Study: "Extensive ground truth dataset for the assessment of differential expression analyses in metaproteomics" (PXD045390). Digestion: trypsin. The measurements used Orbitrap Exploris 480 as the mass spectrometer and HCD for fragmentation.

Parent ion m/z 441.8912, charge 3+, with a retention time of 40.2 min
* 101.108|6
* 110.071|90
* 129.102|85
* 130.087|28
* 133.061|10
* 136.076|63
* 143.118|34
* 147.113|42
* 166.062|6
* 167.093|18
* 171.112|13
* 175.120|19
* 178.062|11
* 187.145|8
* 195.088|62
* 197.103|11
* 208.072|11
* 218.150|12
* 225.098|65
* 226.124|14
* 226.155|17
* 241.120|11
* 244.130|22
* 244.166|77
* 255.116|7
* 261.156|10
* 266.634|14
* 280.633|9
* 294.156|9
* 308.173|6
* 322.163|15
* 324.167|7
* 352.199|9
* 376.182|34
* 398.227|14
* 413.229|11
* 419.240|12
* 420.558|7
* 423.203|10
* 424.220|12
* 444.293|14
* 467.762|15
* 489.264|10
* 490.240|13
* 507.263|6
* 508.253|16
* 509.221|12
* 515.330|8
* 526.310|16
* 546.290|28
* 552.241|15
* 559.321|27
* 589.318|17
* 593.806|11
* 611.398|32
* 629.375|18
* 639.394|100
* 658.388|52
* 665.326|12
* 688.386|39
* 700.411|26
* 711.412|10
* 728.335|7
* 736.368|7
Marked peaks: y1 (175.120), y5 (515.330), y6 (629.375), y7 (700.411), y8(2+) (419.240), y9(2+) (467.762), b5-CH4SO (423.203), p-CH4SO(3+) (420.558), Imm-H (110.071)
Proposed peptide: M(ox)GANPHANGGLLR, good, 90%
Mods: oxidation on M1
Calculated mass: 1322.6514 Da
Error: +0.3 ppm
Intensity explained: 14%
Observed mass: 1322.652 Da
Stretches of unproven order: M1-N4, G9-L12